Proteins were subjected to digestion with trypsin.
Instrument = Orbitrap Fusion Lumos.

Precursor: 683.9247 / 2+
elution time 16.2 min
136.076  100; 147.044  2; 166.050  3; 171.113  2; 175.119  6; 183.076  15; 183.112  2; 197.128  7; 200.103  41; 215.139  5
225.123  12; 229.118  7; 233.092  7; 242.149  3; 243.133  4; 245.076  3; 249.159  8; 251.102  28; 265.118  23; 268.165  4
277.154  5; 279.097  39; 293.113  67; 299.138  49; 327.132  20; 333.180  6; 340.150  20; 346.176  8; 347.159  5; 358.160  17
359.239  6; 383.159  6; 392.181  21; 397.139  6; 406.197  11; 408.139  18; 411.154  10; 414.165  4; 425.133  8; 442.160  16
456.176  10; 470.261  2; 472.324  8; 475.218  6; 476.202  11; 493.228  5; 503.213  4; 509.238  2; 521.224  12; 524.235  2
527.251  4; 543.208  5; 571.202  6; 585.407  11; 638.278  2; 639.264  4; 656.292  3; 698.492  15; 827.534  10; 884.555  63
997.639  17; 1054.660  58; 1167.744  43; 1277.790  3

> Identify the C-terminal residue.
Residue: arginine (R).

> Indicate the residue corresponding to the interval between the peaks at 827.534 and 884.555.
A residue mass of 57.021, that of glycine (G), matches the observed gap of 57.021.

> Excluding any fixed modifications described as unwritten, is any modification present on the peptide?
Modifications to report: none.

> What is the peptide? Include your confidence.
AQLGLGEIILAIR - 0.99

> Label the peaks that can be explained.
175.12 (y1) | 183.08 (b2-NH3) | 200.10 (b2) | 359.24 (y3) | 472.32 (y4) | 585.41 (y5) | 698.49 (y6) | 827.53 (y7) | 884.56 (y8) | 997.64 (y9) | 1054.66 (y10) | 1167.74 (y11) | 1277.79 (y12-H2O)

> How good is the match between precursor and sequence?
The calculated m/z is 683.9245, so the error is +0.3 ppm.

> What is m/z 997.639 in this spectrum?
It is y9 at m/z 997.639: the last 9 residues (LGEIILAIR), charge 1+.

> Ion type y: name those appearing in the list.
y1, y3, y4, y5, y6, y7, y8, y9, y10 and y11.